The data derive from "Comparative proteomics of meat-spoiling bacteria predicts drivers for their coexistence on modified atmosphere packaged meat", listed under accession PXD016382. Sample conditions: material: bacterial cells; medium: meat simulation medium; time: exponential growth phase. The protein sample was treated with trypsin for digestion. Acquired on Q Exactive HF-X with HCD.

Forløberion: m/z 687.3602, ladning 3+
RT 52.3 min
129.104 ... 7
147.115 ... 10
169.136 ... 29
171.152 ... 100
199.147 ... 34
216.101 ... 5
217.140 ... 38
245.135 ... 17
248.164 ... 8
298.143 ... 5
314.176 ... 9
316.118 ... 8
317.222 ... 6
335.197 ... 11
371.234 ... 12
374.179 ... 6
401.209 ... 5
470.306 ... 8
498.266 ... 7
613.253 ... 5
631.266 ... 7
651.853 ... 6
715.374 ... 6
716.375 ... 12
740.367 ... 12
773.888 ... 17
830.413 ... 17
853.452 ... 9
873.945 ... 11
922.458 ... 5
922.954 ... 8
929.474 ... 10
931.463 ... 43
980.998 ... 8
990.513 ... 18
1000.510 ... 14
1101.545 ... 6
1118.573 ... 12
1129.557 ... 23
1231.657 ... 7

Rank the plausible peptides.
* VVDSIDEAIQHINQYSTK - 99%

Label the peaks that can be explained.
147.12	y1
248.16	y2
335.20	y3
498.27	y4
740.37	y6
853.45	y7
990.51	y8
1118.57	y9
1231.66	y10
651.85	y11 2+
716.38	y12 2+
773.89	y13 2+
873.95	y15 2+
931.46	y16 2+
981.00	y17 2+
199.15	b2
314.18	b3
401.21	b4
129.10	y1-H2O
1101.55	y9-NH3
922.46	y16-H2O 2+
922.95	y16-NH3 2+
171.15	a2
316.12	int DEA
Probably mixed in: LMEAVDYYLEK (2+), giving b2 245.14, b3 374.18, y5 715.37, y7 929.47, y8 1000.51, y9 1129.56